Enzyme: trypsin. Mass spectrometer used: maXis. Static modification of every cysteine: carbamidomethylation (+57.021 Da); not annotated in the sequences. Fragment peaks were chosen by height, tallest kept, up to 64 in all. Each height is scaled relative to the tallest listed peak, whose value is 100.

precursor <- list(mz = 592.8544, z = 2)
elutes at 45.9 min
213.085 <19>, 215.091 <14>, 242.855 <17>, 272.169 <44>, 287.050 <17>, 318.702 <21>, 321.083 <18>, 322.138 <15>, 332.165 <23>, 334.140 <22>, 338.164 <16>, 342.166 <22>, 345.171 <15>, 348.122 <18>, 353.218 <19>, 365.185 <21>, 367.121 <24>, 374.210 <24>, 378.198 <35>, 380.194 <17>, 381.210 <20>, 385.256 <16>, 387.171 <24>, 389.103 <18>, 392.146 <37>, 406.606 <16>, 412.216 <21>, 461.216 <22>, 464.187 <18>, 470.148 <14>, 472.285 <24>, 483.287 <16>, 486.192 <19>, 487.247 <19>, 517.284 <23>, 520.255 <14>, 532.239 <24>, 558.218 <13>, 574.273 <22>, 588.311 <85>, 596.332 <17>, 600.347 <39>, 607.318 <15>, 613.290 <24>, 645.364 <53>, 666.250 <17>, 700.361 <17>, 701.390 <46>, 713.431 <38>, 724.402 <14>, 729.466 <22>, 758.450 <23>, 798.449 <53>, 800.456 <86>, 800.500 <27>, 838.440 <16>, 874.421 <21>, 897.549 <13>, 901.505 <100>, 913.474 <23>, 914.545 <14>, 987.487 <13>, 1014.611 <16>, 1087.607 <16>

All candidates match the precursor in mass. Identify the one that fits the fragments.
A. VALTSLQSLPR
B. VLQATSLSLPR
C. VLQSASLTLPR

Answer: A

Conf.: 0.99
Fragment ions: 901.505: y_8 | 800.456: b_8 | 272.169: y_2 | 600.347: y_5 | 713.431: b_7 | 472.285: b_5 | 385.256: y_3 | 1014.611: y_9